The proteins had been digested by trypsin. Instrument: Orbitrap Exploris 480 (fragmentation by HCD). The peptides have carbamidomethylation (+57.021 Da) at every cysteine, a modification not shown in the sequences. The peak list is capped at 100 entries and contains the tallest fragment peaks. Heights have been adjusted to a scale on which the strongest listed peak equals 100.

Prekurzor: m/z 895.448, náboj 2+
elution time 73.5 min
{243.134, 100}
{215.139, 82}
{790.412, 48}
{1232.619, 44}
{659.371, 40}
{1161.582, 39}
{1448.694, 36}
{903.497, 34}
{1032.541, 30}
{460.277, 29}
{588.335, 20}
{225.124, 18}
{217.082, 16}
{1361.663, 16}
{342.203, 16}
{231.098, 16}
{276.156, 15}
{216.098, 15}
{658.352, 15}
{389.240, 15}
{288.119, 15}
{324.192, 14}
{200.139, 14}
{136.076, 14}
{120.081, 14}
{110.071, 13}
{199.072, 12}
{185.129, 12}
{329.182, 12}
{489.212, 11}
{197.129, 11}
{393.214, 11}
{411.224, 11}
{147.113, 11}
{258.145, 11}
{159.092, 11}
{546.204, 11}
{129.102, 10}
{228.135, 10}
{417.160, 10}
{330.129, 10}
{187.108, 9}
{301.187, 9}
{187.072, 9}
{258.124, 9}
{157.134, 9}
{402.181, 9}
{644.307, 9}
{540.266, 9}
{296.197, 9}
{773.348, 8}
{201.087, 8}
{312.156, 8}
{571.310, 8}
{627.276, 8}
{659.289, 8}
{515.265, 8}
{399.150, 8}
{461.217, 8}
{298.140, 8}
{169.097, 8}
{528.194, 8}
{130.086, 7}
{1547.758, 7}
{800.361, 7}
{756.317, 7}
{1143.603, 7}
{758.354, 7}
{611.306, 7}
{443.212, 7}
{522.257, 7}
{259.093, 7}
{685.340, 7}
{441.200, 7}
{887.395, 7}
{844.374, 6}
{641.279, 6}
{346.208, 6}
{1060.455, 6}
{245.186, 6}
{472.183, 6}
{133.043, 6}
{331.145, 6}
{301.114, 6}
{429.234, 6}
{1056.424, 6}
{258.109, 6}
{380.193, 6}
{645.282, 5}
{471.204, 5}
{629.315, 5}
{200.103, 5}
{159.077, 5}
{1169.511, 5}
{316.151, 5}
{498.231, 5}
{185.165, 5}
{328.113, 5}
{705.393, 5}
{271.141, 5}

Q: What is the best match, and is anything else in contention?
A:
  ELVSEAEEIMAQAIEK (0.99)

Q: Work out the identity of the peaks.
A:
y1: 147.11
y2: 276.16
y3: 389.24
y4: 460.28
y5: 588.34
y6: 659.37
y7: 790.41
y8: 903.50
y9: 1032.54
y10: 1161.58
y11: 1232.62
y12: 1361.66
y13: 1448.69
y14: 1547.76
b2: 243.13
b3: 342.20
b4: 429.23
b6: 629.32
b7: 758.35
b8: 887.40
y1-H2O: 129.10
y1-NH3: 130.09
y2-H2O: 258.15
y5-NH3: 571.31
b2-H2O: 225.12
b3-H2O: 324.19
b4-H2O: 411.22
b5-H2O: 540.27
b6-H2O: 611.31
a2: 215.14
int AI-CO: 157.13
int VS-H2O: 169.10
int AI: 185.13
int VS: 187.11
int SE-H2O: 199.07
int AQ: 200.10
int EA: 201.09
int SE: 217.08
int EE-CO: 231.10
int EE: 259.09
int AQA: 271.14
int SEA: 288.12
int VSE-H2O: 298.14
int VSE: 316.15
int EAE: 330.13
int MAQ: 331.15
int MAQA: 402.18
int SEAE: 417.16
int AEEI: 443.21

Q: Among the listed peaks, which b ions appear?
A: b2, b3, b4, b6, b7 and b8.